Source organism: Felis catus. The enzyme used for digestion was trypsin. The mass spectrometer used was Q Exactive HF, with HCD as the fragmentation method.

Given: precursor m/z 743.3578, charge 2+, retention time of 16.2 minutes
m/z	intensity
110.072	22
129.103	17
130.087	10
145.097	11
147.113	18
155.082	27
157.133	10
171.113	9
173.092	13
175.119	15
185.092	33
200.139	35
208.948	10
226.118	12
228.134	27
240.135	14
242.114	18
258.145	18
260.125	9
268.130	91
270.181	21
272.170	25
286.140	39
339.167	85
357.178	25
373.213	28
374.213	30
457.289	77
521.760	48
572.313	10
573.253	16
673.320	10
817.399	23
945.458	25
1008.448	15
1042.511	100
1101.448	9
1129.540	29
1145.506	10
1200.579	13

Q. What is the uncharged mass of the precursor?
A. The expression (m/z − 1.00728) × 2 evaluates to 1484.701 Da.

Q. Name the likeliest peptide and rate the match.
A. {"[Acetyl]-AATASPGAGGMDGKPR": "high"}

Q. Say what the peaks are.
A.
ion	m/z
internal AT-CO	145.097
internal PG	155.082
internal AT	173.092
y1	175.119
b2	185.092
internal PGA	226.118
internal SPG	242.114
a3	258.145
internal TAS	260.125
b3-H2O	268.130
y2	272.170
b3	286.140
b4-H2O	339.167
b4	357.178
y4	457.289
y11++	521.760
y5	572.313
y8	817.399
y10	945.458
y11	1042.511
y12	1129.540
y13	1200.579